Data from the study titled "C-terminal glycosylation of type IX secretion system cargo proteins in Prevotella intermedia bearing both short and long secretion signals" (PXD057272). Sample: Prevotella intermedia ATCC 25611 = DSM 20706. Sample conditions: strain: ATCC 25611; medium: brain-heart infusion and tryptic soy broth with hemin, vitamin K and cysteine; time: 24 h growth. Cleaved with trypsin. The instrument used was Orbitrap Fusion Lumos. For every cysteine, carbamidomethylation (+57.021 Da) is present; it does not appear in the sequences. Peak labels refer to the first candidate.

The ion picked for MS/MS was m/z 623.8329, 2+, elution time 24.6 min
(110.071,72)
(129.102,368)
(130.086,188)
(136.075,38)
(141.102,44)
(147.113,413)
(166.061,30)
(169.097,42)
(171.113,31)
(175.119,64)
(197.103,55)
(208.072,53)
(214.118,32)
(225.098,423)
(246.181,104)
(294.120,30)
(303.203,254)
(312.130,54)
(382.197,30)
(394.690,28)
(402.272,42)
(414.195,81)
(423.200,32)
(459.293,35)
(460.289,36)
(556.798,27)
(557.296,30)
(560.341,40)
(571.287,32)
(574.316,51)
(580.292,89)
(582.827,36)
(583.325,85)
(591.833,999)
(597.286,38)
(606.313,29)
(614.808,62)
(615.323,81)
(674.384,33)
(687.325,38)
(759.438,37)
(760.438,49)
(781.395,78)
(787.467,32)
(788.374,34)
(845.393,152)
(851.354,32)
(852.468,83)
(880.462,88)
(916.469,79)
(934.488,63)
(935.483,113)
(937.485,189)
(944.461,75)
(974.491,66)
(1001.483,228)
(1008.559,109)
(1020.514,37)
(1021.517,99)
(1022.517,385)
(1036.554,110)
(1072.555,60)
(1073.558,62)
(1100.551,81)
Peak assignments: y1-H2O+ (129.10) | y1-NH3+ (130.09) | y1+ (147.11) | internal-GVG (214.12) | y2+ (246.18) | y3+ (303.20) | b6++ (394.69) | y4+ (402.27) | b7-H2O++ (414.20) | b7++ (423.20) | y5+ (459.29) | y6+ (560.34) | precursor-CH4SO++ (591.83) | precursor-NH3++ (615.32) | y7+ (674.38) | b5+ (687.33) | b7-CH4SO+ (781.40) | y8+ (787.47) | b6+ (788.37) | b7+ (845.39) | b8-CH4SO+ (880.46) | a8+ (916.47) | b9-CH4SO+ (937.49) | b8+ (944.46) | b9+ (1001.48) | b10-CH4SO+ (1036.55) | a10+ (1072.56) | a10+ M+1 (1073.56) | b10+ (1100.55)
ID: (+42.01)-RNM(+15.99)LNTGVGVK (0.75)